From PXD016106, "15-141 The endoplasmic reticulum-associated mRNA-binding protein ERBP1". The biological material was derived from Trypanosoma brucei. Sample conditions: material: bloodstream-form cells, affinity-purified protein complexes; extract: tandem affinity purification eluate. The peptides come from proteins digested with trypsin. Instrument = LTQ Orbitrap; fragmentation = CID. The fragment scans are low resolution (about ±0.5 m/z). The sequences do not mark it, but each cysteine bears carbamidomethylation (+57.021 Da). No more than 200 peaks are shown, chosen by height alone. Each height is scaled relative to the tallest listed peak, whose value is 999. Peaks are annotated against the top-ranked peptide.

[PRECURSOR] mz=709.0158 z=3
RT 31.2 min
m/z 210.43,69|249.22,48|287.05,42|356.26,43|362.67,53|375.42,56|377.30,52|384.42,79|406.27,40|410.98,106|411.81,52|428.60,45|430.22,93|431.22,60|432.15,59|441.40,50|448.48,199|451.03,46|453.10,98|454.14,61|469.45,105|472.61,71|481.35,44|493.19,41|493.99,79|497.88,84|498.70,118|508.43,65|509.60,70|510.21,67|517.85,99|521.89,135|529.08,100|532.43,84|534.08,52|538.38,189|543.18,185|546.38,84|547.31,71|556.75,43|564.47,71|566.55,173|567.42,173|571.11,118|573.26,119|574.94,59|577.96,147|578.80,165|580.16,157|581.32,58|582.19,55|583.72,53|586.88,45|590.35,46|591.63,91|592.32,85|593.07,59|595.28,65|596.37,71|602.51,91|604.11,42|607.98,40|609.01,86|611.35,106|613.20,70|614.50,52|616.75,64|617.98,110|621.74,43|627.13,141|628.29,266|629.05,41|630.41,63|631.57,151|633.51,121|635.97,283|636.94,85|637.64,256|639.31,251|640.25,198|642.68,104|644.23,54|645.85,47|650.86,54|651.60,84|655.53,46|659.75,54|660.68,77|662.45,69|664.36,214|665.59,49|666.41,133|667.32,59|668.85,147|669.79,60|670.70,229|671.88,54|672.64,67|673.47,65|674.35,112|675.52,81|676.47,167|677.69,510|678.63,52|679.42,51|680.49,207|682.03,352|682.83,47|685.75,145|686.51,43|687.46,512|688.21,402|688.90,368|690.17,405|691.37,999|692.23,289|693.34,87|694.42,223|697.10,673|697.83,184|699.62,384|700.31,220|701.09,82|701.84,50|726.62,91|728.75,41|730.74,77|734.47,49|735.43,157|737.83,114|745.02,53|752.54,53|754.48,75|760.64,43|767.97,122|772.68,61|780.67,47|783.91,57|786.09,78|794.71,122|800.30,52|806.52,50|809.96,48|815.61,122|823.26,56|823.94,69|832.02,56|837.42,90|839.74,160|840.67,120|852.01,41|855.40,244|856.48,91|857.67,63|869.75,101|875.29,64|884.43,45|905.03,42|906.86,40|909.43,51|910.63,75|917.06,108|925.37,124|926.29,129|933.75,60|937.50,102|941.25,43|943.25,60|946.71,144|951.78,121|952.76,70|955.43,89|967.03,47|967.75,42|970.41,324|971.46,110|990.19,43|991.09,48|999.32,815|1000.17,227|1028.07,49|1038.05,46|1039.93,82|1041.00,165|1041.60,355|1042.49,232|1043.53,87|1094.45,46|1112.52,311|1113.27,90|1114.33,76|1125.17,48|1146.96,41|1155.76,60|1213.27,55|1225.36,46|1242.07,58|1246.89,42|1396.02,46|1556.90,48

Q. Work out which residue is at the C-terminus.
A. Lysine, K.

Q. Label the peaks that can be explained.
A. 538.38 y_5+, 639.31 y_6+ +T, 855.40 y_8+ +ES, 970.41 y_9+ +D, 1041.60 y_10+ +A, 1112.52 y_11+ +A, 556.75 y_11++, 839.74 y_17++, 999.32 y_20++ +M[Oxidation]TA, 377.30 b_3+ +KM[Oxidation]T, 1155.76 b_12+, 635.97 b_13++ +D, 700.31 b_14++ +E, 794.71 b_16++ +ST, 946.71 b_19++ +GSC, 837.42 y_8-H2O+, 430.22 b_4-H2O+, 691.37 b_14-H2O++, 937.50 b_19-H2O++, 856.48 y_8+ M+1, 971.46 y_9+ M+1, 1042.49 y_10+ M+1

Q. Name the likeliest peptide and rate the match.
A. KM[Oxidation]TAPGKGLLAADESTGSCSK
Reliability: almost certain, 99%

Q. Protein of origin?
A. Fructose-bisphosphate aldolase, glycosomal (ALD, P07752), residues 32 to 52.

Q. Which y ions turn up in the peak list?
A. y5, y6, y8, y9, y10, y11, y17 and y20.